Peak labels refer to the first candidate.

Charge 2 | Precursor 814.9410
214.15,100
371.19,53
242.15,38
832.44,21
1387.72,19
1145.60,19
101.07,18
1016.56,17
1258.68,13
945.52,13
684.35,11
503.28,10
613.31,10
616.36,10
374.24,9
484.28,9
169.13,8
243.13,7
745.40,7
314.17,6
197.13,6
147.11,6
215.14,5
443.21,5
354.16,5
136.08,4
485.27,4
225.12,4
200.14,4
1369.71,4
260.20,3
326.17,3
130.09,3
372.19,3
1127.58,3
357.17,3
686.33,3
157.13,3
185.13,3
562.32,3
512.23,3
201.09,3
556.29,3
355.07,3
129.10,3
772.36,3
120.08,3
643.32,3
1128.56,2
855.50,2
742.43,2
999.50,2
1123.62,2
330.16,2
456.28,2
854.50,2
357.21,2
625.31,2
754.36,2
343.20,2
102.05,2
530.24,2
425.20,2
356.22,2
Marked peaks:
m/z 147.11: y1 +K
m/z 260.20: y2 +L
m/z 374.24: y3 +N
m/z 503.28: y4 +E
m/z 616.36: y5 +I
m/z 745.40: y6 +E
m/z 832.44: y7 +S
m/z 945.52: y8 +L
m/z 1016.56: y9 +A
m/z 1145.60: y10 +E
m/z 1258.68: y11 +I
m/z 1387.72: y12 +E
m/z 242.15: b2 +(+57.02)-AI
m/z 371.19: b3 +E
m/z 484.28: b4 +I
m/z 613.31: b5 +E
m/z 684.35: b6 +A
m/z 129.10: y1-18
m/z 130.09: y1-17
m/z 357.21: y3-17
m/z 485.27: y4-18
m/z 1127.58: y10-18
m/z 1369.71: y12-18
m/z 101.07: a1
m/z 214.15: a2
m/z 343.20: a3
m/z 456.28: a4
m/z 157.13: AL-28 internal
m/z 185.13: AL internal
m/z 201.09: EA internal
m/z 215.14: IE-28 internal
m/z 225.12: IE-18 internal
m/z 243.13: IE internal
m/z 314.17: IEA internal
m/z 330.16: LSE internal
m/z 356.22: IEI internal
m/z 357.17: IEN internal
m/z 443.21: EIEA internal
m/z 102.05: immonium E
Potential peptides:
1. (+57.02)-AIEIEALSEIENLK - possible, 60%

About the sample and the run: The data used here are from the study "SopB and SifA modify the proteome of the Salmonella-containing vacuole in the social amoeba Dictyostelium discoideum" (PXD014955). Organisms in this study: Dictyostelium discoideum and Salmonella enterica subsp. enterica serovar Typhimurium str. 14028S. The sample: fraction: gel slice 3. The proteins were cleaved with trypsin. Peptides were fragmented with HCD and the spectra were recorded on Q Exactive.